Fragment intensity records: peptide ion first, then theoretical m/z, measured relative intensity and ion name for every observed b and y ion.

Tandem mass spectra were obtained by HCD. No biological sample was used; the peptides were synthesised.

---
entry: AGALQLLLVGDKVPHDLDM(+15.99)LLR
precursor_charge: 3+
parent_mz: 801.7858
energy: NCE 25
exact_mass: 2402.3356
mzs: [200.103, 313.187, 441.246, 554.330, 563.290, 667.414, 676.871, 734.385, 762.896, 812.430, 868.972, 879.566, 925.514, 982.056, 1046.085, 1125.572, 1278.778]
intensities: [25, 25, 25, 38, 88, 38, 25, 25, 100, 75, 100, 25, 100, 75, 38, 50, 38]
label: ["b3", "b4", "b5", "b6", "y9^2", "b7", "y11^2", "y12^2", "y13^2", "y14^2", "y15^2", "b9", "y16^2", "y17^2", "y18^2", "y9", "b13"]

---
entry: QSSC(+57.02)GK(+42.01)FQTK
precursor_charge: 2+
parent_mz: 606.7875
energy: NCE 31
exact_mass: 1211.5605
mzs: [147.113, 216.098, 248.160, 303.130, 347.200, 376.219, 455.726, 499.242, 520.182, 523.287, 542.758, 690.288, 693.393, 750.414, 837.356, 910.445, 997.477, 1084.509]
intensities: [21, 19, 47, 16, 1, 21, 21, 5, 19, 68, 1, 1, 22, 100, 3, 29, 51, 24]
label: ["y1", "b2", "y2", "b3", "y5^2", "y3", "y7^2", "y8^2", "b5", "y4", "y9^2", "b6", "y5", "y6", "b7", "y7", "y8", "y9"]

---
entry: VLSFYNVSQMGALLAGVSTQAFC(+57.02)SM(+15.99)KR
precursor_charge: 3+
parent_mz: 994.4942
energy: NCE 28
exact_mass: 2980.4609
mzs: [175.119, 213.160, 300.192, 447.260, 610.324, 665.816, 694.326, 697.312, 724.366, 729.845, 786.387, 823.435, 844.380, 878.448, 906.958, 910.467, 972.479, 1036.508, 1043.476, 1080.024, 1129.558, 1144.524, 1169.566, 1186.580, 1231.556, 1268.111, 1385.161, 1387.646, 1458.683, 1571.767]
intensities: [35, 59, 29, 6, 12, 12, 18, 18, 12, 12, 12, 24, 18, 12, 53, 6, 24, 24, 6, 100, 18, 12, 12, 53, 41, 29, 24, 29, 24, 12]
label: ["y1", "b2", "b3", "b4", "b5", "y11^2", "y12^2", "y5", "b6", "y13^2", "y14^2", "b7", "y6", "y16^2", "y17^2", "b8", "y18^2", "y19^2", "y8", "y20^2", "y21^2", "y9", "b10", "y22^2", "y10", "y23^2", "y25^2", "y12", "y13", "y14"]

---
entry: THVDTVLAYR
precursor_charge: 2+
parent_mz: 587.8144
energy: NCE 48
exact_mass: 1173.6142
mzs: [175.119, 239.114, 338.182, 409.219, 522.303, 621.372, 722.420, 837.446, 936.515]
intensities: [55, 100, 19, 6, 6, 7, 20, 14, 9]
label: ["y1", "b2", "y2", "y3", "y4", "y5", "y6", "y7", "y8"]

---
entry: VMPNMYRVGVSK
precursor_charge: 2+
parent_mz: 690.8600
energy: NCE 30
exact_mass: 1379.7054
mzs: [147.113, 231.116, 234.145, 527.279, 575.805, 641.326, 645.404, 808.468, 939.508, 1053.551, 1147.575, 1150.604]
intensities: [2, 5, 5, 2, 100, 11, 2, 4, 5, 5, 1, 26]
label: ["y1", "b2", "y2", "y9^2", "y10^2", "y11^2", "y6", "y7", "y8", "y9", "b10", "y10"]

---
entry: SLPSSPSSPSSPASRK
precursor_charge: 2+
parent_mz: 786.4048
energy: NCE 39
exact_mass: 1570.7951
mzs: [147.113, 201.123, 303.214, 390.246, 415.230, 458.746, 502.262, 550.788, 558.336, 594.304, 637.820, 645.368, 686.347, 732.400, 829.453, 916.485, 1003.517, 1100.569, 1187.601, 1274.634, 1371.686]
intensities: [2, 7, 4, 4, 8, 8, 2, 12, 25, 9, 2, 12, 7, 12, 94, 24, 32, 100, 18, 26, 18]
label: ["y1", "b2", "y2", "y3", "y8^2", "y9^2", "y10^2", "y11^2", "y5", "y12^2", "y13^2", "y6", "y14^2", "y7", "y8", "y9", "y10", "y11", "y12", "y13", "y14"]